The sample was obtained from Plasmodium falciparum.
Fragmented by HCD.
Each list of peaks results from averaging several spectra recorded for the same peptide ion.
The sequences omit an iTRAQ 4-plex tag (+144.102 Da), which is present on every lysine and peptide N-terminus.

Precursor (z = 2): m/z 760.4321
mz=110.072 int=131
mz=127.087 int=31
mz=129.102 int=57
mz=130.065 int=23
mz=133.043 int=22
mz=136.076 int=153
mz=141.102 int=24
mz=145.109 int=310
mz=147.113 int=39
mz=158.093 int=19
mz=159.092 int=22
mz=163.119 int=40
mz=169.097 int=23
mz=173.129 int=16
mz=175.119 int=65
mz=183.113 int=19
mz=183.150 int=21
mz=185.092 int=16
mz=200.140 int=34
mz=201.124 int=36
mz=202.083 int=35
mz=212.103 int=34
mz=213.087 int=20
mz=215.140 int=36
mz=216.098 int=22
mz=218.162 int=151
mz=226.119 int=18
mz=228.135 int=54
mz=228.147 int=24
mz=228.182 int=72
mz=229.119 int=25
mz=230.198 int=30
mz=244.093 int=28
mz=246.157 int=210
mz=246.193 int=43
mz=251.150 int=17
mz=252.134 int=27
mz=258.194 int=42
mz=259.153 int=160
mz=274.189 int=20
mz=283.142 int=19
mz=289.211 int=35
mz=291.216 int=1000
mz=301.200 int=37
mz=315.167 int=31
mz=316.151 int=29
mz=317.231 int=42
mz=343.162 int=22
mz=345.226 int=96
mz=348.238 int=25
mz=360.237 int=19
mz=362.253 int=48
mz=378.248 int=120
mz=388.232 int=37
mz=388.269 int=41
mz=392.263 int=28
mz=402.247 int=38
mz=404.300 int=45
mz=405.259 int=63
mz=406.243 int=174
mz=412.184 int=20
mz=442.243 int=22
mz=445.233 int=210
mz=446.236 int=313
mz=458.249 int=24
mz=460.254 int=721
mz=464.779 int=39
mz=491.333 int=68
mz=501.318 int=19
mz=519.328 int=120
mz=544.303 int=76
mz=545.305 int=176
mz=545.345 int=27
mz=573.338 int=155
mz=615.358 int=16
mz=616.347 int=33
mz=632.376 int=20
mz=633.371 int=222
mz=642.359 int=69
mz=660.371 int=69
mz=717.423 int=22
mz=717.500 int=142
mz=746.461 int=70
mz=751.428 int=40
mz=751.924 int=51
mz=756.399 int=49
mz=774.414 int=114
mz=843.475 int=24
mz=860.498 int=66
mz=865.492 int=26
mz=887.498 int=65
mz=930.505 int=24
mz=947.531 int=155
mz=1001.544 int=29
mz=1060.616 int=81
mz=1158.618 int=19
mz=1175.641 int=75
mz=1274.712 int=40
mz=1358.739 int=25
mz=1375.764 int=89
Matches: {"TVDLSNINLDK": 0.99}
PTMs: only the fixed ones
Chemical formula: C60[13C]6H114N16[15N]2O22
Monoisotopic mass: 1518.8497 Da
Bond coverage: 10 of 10
Assigned peaks: 291.216 = y1; 460.254 = b3; 145.109 = cleaved tag; 633.371 = y4; 246.157 = b1; 406.243 = y2; 573.338 = b4; 947.531 = y7; 218.162 = a1; 519.328 = y3; 774.414 = b6; 345.226 = b2; 1060.616 = y8; 1175.641 = y9; 746.461 = y5; 660.371 = b5; 642.359 = b5-H2O; 860.498 = y6; 887.498 = b7; 228.135 = internal-NI; 751.924 = precursor-NH3++; 756.399 = b6-H2O; 317.231 = a2; 1274.712 = y10; 751.428 = precursor-H2O++; 388.232 = y2-H2O; 201.124 = internal-LS; 202.083 = internal-SN; 200.140 = internal-NI-CO; 616.347 = y4-NH3; 315.167 = internal-LSN; 1001.544 = b8; 316.151 = internal-DLS; 545.345 = a4; 229.119 = internal-DL; 843.475 = y6-NH3; 930.505 = y7-NH3; 343.162 = internal-NLD; 442.243 = b3-H2O; 274.189 = y1-NH3; 632.376 = a5; 501.318 = y3-H2O; 1158.618 = y9-NH3; 183.113 = internal-LS-H2O; 173.129 = internal-LS-CO; 615.358 = y4-H2O